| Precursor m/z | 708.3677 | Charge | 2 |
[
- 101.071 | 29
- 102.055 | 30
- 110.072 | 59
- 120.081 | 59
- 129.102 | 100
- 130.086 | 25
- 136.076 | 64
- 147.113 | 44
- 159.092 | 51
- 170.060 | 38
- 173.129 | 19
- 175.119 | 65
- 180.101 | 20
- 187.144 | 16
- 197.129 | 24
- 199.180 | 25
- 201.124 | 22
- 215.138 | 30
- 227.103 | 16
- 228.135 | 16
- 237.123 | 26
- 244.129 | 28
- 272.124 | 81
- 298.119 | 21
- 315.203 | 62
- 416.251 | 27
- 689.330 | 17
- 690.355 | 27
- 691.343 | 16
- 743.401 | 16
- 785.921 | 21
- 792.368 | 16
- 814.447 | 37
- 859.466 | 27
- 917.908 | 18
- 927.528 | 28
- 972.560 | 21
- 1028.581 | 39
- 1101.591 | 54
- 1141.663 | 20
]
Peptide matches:
1. WQELNQLTIDR [90%]
Modified residues: none; Error: +0.3 ppm; Explained intensity: 22%; From protein: Dystonin (DST, Q03001); Position in protein: 4606-4616; Species: Homo sapiens
Peaks accounted for:
imm Q 101.071
imm E 102.055
imm W 159.092
y1 175.119
b2-17 298.119
y7 859.466
y8 972.560
y9 1101.591

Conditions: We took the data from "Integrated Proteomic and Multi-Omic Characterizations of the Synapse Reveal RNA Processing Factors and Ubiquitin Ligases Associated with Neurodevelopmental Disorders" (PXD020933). The study covers Homo sapiens and Mus musculus. Sample details: strain: hiPSC-derived induced neurons; material: induced neurons; time: 3 weeks; extract: postsynaptic density fraction. The proteins underwent trypsin digestion. Mass spectrometer: Q Exactive. Fragmentation method: HCD.